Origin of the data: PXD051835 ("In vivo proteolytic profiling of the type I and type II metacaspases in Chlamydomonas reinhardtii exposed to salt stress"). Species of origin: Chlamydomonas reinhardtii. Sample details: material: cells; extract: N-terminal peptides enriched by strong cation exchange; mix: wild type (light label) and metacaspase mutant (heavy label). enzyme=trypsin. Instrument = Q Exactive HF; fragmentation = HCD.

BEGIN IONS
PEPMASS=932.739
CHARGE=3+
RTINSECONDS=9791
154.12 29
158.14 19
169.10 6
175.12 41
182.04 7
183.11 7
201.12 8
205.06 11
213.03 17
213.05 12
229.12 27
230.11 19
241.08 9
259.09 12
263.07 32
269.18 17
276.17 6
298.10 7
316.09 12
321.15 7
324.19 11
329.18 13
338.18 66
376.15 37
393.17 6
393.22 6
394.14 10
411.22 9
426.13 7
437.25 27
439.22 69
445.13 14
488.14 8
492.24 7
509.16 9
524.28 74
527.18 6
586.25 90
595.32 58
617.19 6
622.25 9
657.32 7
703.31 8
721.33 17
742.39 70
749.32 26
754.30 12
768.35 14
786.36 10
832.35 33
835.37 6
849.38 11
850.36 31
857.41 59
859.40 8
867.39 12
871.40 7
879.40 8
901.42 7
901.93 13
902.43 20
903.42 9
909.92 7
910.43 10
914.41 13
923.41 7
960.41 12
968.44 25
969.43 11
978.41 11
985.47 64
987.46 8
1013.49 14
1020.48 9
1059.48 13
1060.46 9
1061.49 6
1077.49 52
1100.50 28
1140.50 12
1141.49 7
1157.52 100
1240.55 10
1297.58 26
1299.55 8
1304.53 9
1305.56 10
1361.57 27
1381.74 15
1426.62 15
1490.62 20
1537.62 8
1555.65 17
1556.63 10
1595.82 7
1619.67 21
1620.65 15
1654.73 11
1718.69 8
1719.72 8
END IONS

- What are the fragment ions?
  [(175.12, "y1 +R"), (338.18, "y2 +Y"), (437.25, "y3 +V"), (524.28, "y4 +S"), (595.32, "y5 +A"), (742.39, "y6 +F"), (857.41, "y7 +D"), (985.47, "y8 +Q"), (1100.50, "y9 +D"), (1157.52, "y10 +G"), (867.39, "b7"), (321.15, "y2-NH3"), (968.44, "y8-NH3"), (324.19, "b3-NH3"), (439.22, "b4-NH3"), (586.25, "b5-NH3"), (749.32, "b6-NH3"), (849.38, "b7-H2O"), (850.36, "b7-NH3"), (978.41, "b8-NH3"), (1077.49, "b9-NH3"), (201.12, "internal-LD-CO"), (229.12, "internal-LD"), (230.11, "internal-TQ"), (241.08, "internal-EE-H2O"), (259.09, "internal-EE"), (263.07, "internal-DM(ox)"), (329.18, "internal-TQV"), (376.15, "internal-LDM(ox)"), (426.13, "internal-DM(ox)Y"), (492.24, "internal-YTQV"), (527.18, "internal-DM(ox)YT")]

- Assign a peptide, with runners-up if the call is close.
  1. QVLDM(ox)YTQVVEEGMGDQDFASVYR [strong]

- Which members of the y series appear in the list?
  y1, y2, y3, y4, y5, y6, y7, y8, y9 and y10.